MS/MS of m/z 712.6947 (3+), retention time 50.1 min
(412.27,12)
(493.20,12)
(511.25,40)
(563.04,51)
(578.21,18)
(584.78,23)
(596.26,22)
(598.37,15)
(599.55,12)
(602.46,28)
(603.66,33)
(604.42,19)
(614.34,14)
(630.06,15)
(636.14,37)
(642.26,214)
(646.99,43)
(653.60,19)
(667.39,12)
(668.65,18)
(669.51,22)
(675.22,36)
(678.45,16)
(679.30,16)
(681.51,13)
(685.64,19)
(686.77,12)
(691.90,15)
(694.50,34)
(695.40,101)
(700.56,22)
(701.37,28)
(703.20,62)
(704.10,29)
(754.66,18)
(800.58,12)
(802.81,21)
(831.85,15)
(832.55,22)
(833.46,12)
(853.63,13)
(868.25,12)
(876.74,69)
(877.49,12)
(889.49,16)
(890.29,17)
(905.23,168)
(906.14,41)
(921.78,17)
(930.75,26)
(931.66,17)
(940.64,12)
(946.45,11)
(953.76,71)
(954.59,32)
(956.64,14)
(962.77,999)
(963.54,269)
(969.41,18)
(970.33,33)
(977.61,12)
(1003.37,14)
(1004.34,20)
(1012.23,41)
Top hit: LVDGPM(ox)AMVFVKDDPVATSK (50%); else LVDGPMAM(ox)VFVKDDPVATSK (50%)
The site of the modification is ambiguous.
Measured neutral mass: 2135.062 Da
What each peak is (best match):
  602.46 y6
  832.55 y8
  876.74 y16 2+
  905.23 y17 2+
  962.77 y18 2+
  642.26 y18 3+
  1012.23 y19 2+
  930.75 b9
  833.46 y8 isotope
  931.66 b9 isotope

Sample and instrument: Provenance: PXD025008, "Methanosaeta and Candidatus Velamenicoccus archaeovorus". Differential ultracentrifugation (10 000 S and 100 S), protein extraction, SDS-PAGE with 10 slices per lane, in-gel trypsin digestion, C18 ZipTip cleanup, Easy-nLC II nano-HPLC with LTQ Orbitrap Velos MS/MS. The sample: run type: fraction series; organism: Methanosaeta and Candidatus Velamenicoccus archaeovorus (enrichment culture); material: cells; medium: methanogenic medium with limonene as carbon source; fraction: gel slice 10. The sample was digested using trypsin. The instrument was LTQ Orbitrap Velos, and the fragmentation method was CID. MS2 resolution: low (0.5 m/z tolerance).